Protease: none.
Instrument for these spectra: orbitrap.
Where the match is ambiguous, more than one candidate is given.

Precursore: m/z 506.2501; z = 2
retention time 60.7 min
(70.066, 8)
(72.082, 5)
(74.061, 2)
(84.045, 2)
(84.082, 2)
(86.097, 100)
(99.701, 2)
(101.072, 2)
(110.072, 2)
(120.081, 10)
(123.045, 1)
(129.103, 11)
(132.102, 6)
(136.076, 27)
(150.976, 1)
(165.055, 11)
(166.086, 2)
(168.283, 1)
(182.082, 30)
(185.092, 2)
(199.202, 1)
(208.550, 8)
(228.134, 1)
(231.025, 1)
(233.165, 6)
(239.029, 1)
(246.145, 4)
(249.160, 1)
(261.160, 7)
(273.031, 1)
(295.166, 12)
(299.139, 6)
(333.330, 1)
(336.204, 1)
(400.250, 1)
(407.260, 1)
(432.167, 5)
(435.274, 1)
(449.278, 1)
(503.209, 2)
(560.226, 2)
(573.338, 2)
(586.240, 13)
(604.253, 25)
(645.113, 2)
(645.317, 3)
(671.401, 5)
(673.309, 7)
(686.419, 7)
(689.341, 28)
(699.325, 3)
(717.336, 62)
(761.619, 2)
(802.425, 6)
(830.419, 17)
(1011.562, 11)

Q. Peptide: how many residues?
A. It has 9 residues.

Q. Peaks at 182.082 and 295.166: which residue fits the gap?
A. The difference is 113.084, which corresponds to leucine or isoleucine (L/I), residue mass 113.084.

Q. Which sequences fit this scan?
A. GRCDATILY 99%

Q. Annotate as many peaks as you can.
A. {"immonium T": 74.061, "immonium L/I": 86.097, "immonium Y": 136.076, "y(1)": 182.082, "y(2)": 295.166, "b(4)": 432.167, "b(5)": 503.209, "b(6)-H2O": 586.240, "b(6)": 604.253, "a(7)": 689.341, "b(7)-H2O": 699.325, "b(7)": 717.336, "a(8)": 802.425, "b(8)": 830.419}

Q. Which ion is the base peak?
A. Peak at m/z 86.097, assigned immonium L/I: the immonium ion of leucine or isoleucine.

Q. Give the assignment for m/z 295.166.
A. m/z 295.166 represents y(2), namely the last 2 residues (LY), charge 1+.